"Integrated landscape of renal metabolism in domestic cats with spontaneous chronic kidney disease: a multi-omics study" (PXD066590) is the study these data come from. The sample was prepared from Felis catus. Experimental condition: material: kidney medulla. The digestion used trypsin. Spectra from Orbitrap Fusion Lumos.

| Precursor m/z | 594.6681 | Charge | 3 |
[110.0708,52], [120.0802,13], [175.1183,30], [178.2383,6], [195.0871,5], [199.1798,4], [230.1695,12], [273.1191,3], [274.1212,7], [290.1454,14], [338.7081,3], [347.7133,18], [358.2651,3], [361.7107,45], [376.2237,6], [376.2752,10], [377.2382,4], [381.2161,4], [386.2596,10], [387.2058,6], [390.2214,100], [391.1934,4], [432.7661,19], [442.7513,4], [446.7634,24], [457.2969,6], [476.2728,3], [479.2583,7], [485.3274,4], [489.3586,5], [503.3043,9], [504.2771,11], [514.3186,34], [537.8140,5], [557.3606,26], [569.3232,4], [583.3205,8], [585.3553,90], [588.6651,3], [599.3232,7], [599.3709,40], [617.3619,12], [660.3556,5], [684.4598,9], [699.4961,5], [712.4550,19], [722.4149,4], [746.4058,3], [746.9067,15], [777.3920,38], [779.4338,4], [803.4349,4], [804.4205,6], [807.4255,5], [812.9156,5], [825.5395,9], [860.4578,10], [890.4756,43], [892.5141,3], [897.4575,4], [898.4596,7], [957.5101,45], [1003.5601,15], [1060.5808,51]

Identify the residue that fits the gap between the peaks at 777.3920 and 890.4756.
Peak-to-peak difference 113.0836; matches leucine or isoleucine (L/I), residue mass 113.0841.

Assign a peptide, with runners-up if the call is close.
[TMT6plex]-GVAGAHGLLC[Carbamidomethyl]LLTDR [99%]

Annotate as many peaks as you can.
110.0708 is H immonium | 175.1183 is y1 | 195.0871 is HG internal | 230.1695 is whole tag | 273.1191 is y2-NH3 | 274.1212 is LC[Carbamidomethyl] internal | 290.1454 is y2 | 358.2651 is a2 | 361.7107 is b6++ | 381.2161 is b7-H2O++ | 386.2596 is b2 | 387.2058 is LLC[Carbamidomethyl] internal | 390.2214 is b7++ | 391.1934 is y3 | 446.7634 is b8++ | 457.2969 is b3 | 503.3043 is b9++ | 504.2771 is y4 | 514.3186 is b4 | 557.3606 is a5 | 583.3205 is b10++ | 585.3553 is b5 | 588.6651 is parent-H2O+++ | 599.3232 is y10++ | 617.3619 is y5 | 722.4149 is b6 | 777.3920 is y6 | 779.4338 is b7 | 890.4756 is y7 | 892.5141 is b8 | 1003.5601 is y8 | 1060.5808 is y9

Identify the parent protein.
Glyoxylate and hydroxypyruvate reductase (GRHPR, A0ABI7WNE2), residues 146 to 160.

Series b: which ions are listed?
b2, b3, b4, b5, b6, b7, b8, b9 and b10.

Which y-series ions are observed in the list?
y1, y2, y3, y4, y5, y6, y7, y8, y9 and y10.